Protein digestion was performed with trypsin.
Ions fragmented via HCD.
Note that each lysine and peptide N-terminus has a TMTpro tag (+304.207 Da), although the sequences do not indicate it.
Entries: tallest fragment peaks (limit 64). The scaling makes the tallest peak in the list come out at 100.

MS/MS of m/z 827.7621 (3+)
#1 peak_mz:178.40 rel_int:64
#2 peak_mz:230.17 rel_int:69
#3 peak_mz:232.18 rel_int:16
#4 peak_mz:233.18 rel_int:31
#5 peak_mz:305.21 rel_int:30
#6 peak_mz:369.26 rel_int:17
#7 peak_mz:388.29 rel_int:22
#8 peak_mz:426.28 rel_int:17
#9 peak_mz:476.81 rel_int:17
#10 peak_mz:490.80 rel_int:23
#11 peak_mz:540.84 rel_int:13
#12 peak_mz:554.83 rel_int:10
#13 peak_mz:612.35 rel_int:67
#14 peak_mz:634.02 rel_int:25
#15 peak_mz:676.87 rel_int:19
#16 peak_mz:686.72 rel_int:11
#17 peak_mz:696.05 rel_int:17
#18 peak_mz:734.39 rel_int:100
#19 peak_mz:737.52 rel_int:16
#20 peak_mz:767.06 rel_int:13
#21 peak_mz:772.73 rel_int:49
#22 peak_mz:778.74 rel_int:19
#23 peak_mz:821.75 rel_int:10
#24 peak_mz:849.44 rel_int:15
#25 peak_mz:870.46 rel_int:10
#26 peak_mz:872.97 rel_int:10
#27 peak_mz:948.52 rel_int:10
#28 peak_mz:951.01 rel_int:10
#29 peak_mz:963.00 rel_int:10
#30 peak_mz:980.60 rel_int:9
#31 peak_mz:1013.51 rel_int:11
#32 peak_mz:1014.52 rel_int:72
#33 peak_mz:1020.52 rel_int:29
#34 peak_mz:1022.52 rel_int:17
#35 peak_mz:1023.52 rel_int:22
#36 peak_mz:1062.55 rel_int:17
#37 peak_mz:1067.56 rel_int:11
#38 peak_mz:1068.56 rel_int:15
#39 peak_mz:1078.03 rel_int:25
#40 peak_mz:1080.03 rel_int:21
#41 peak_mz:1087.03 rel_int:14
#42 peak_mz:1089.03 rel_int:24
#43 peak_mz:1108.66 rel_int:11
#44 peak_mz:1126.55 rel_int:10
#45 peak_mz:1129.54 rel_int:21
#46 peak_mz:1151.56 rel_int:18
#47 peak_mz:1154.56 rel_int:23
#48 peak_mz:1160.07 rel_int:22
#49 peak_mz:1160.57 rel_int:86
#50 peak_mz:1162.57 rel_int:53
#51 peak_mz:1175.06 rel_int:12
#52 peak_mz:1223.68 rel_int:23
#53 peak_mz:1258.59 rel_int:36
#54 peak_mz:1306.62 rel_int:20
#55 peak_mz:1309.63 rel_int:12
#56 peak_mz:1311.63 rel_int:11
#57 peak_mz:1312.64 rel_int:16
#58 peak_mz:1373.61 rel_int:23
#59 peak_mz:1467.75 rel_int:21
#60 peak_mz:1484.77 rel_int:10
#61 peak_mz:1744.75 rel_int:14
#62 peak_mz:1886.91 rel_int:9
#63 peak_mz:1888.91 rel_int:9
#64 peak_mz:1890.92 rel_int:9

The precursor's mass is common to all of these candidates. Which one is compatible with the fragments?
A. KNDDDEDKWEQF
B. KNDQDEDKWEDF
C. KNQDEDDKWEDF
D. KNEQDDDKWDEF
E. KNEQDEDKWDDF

E fits best.

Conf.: 0.99
Fragment matches:
- 734.39: b7++
- 1014.52: y5
- 612.35: b5++
- 1258.59: y7
- 305.21: tag ion
- 1373.61: y8
- 1223.68: b5
- 490.80: b3++
- 1467.75: b7
- 1129.54: y6
- 676.87: b6++
- 426.28: b2++
- 369.26: b1++
- 737.52: b1
- 849.44: DKWD internal
- 1744.75: y11
- 1108.66: b4
- 821.75: parent-H2O+++
- 554.83: b4++
- 980.60: b3